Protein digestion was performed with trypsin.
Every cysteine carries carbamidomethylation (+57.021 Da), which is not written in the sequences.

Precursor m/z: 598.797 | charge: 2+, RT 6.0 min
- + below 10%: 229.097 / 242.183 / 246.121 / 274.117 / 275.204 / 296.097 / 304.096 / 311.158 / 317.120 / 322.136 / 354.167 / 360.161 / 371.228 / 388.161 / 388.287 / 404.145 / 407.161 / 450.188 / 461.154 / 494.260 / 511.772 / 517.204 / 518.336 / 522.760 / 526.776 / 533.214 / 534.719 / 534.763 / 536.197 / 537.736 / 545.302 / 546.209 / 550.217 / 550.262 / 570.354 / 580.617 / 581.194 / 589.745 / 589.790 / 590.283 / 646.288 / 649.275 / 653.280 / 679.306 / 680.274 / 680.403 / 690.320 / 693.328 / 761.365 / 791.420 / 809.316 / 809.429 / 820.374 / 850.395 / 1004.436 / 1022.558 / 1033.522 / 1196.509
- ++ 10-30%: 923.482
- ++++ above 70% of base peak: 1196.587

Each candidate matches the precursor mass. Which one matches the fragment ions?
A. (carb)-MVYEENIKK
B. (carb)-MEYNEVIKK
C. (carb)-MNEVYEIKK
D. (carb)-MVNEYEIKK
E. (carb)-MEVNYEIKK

Option: D; peptide: (carb)-MVNEYEIKK. Ion types: b and y; matched: 7 for A, 7 for B, 8 for C, 12 for D and 9 for E.

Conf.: 85%
Ion assignments: 246.12 is a2, 274.12 is b2, 275.20 is y2, 360.16 is a3, 371.23 is EIK internal, 388.16 is b3, 388.29 is y3, 511.77 is y8++, 517.20 is b4, 536.20 is NEYE internal, 589.79 is parent-H2O++, 590.28 is parent-NH3++, 680.27 is b5, 680.40 is y5, 791.42 is y6-H2O, 809.32 is b6, 809.43 is y6, 923.48 is y7, 1022.56 is y8, 1196.59 is parent